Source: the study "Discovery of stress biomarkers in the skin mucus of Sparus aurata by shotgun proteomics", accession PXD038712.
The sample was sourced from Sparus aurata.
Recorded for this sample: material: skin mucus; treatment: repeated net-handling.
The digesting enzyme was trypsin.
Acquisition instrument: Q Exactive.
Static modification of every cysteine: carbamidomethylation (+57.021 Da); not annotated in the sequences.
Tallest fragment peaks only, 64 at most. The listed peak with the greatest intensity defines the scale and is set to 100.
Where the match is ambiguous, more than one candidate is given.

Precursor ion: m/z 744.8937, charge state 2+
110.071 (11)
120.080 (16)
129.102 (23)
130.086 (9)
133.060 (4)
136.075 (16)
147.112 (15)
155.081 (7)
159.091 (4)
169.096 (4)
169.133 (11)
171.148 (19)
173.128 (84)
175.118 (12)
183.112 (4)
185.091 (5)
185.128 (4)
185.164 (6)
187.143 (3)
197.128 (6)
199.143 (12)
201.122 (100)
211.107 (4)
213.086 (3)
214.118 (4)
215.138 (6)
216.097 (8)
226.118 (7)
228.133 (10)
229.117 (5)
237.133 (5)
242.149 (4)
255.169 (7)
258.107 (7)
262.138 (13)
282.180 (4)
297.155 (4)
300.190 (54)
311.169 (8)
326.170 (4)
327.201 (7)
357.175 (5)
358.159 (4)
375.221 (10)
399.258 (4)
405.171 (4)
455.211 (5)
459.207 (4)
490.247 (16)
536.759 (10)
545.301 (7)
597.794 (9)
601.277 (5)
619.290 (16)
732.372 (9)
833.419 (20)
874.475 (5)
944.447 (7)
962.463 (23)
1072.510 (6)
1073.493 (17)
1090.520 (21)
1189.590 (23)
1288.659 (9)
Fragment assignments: y1 +K at 147.112; y2 +D at 262.138; y3 +I at 375.221; y4 +D at 490.247; y5 +E at 619.290; y6 +I at 732.372; y7 +T at 833.419; y8 +E at 962.463; y9 +Q at 1090.520; y10 +V at 1189.590; y11 +V at 1288.659; b2 +SI at 201.122; b3 +V at 300.190; b4 +V at 399.258; y1-H2O at 129.102; y1-NH3 at 130.086; y5-H2O at 601.277; y8-H2O at 944.447; y9-H2O at 1072.510; y9-NH3 at 1073.493; y9-H2O²⁺ at 536.759; b2-H2O at 183.112; b3-H2O at 282.180; a2 at 173.128; internal VV-CO at 171.148; internal TI-CO at 187.143; internal TI-H2O at 197.128; internal VV at 199.143; internal TI at 215.138; internal VQ at 228.133; internal DI at 229.117; internal QE at 258.107; internal VVQ at 327.201; internal VQE at 357.175; internal IED at 358.159; internal TIED at 459.207
Potential peptides:
#1 SIVVQETIEDIDK, 0.99
PTMs: none
Monoisotopic mass: 1487.7719 Da
Error: +0.6 ppm
Backbone bonds with an ion: 11 of 12
Source protein: Calumenin a (CALU, A0A671UDV4)
Location: 190-202
Protein's organism: Sparus aurata
Precursor neutral mass: 1487.773 Da